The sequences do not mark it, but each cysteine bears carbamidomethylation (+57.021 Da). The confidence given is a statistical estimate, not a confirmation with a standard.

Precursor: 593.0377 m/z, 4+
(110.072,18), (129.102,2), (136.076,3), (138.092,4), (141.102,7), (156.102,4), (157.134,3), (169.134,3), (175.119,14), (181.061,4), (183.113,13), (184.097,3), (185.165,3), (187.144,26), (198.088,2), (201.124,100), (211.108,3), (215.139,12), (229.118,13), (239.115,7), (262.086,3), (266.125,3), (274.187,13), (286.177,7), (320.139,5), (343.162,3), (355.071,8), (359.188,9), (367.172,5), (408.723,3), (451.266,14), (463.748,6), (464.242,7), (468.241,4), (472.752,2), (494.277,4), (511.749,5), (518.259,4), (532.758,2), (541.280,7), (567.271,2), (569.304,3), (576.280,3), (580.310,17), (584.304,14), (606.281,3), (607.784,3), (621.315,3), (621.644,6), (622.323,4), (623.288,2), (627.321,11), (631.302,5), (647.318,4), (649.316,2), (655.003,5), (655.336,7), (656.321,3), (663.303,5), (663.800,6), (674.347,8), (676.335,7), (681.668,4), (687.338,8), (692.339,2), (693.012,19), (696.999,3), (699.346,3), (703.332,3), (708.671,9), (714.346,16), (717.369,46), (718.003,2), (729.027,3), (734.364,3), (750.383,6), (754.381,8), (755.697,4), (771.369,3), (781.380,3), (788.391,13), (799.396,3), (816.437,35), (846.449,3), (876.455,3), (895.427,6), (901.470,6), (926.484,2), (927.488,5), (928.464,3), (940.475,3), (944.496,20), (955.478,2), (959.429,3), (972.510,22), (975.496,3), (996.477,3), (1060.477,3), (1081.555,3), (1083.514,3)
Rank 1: DLNM(+15.99)ESRPVETHQVHEYLR - 99%
Mods: oxidation on M4
Elemental formula: C100H157N31O34S
Theoretical neutral mass: 2368.1230 Da
Assigned peaks: 201.124 is a_2, 717.369 is y_5, 816.437 is y_6, 944.496 is y_7, 110.072 is H immonium, 580.310 is y_4, 714.346 is y_17^3+, 584.304 is y_14^3+, 451.266 is y_3, 175.119 is y_1, 229.118 is b_2, 627.321 is y_15^3+, 359.188 is y_5^2+, 754.381 is y_12^2+, 464.242 is y_7-NH3^2+, 541.280 is y_8^2+, 676.335 is y_16^3+, 239.115 is internal-TH, 895.427 is b_15^2+, 463.748 is y_7-H2O^2+, 367.172 is internal-THQ, 647.318 is y_10-H2O^2+, 262.086 is internal-NM(+15.99), 266.125 is internal-HQ, 959.429 is b_8, 940.475 is y_15^2+, 136.076 is Y immonium, 408.723 is y_6^2+, 656.321 is y_10^2+, 1081.555 is y_8, 343.162 is b_3, 211.108 is b_2-H2O, 926.484 is y_7-H2O, 692.339 is internal-PVETHQ, 472.752 is y_7^2+

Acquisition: Sample organism: Homo sapiens. Which fragmentation method? HCD.